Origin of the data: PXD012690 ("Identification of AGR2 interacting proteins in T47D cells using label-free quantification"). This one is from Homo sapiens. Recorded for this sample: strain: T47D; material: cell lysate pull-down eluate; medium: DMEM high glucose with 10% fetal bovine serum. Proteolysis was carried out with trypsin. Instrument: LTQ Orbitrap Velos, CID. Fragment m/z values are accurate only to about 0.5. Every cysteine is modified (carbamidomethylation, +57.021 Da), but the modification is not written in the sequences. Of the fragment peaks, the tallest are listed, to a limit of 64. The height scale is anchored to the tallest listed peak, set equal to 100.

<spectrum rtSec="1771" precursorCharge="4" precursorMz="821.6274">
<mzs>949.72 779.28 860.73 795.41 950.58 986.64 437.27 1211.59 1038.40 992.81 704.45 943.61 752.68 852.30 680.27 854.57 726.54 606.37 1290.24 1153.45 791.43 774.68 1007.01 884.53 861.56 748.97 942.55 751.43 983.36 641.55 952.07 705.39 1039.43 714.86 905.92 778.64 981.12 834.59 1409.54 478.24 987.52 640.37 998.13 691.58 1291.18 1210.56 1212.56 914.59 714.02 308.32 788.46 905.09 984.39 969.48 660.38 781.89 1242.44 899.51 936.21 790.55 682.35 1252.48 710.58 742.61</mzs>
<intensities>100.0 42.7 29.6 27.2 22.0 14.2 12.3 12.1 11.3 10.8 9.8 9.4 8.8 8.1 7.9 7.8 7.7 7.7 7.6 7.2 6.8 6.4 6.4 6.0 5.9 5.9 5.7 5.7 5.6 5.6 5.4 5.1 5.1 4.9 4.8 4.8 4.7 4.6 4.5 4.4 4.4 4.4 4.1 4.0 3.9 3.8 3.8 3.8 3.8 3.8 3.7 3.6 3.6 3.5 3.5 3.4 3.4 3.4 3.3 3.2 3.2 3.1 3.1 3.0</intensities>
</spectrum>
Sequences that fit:
1. VAHEPVAPPEDKESESEAKVDGETASDSESR at M+1	90%
Mods: none | Elemental formula: C134H212N38O58 | Calculated monoisotopic mass: 3281.4808 Da | Share of listed intensity explained: 48% | From protein: Phosphatidate cytidylyltransferase 2 (CDS2, O95674) | Organism: Homo sapiens | Neutral mass: 3282.480 Da (M+1 peak) | Residues whose order the peaks leave open: V1-H3, P5-A7, P8-E10, D11-E13, S14-E15, S16-A18, G22-E23, S26-D27, S28-R31
Marked peaks: 478.24 -> y(4) | 680.27 -> y(6) | 751.43 -> y(7) | 852.30 -> y(8) | 1038.40 -> y(10) | 1153.45 -> y(11) | 1252.48 -> y(12) | 834.59 -> y(16)²⁺ | 942.55 -> y(18)²⁺ | 752.68 -> y(21)³⁺ | 1290.24 -> y(24)²⁺ | 860.73 -> y(24)³⁺ | 949.72 -> y(27)³⁺ | 992.81 -> y(28)³⁺ | 437.27 -> b(4) | 704.45 -> b(7) | 952.07 -> b(18)²⁺ | 986.64 -> y(28)-H2O³⁺ | 705.39 -> b(7) 13C | 1039.43 -> y(10) 13C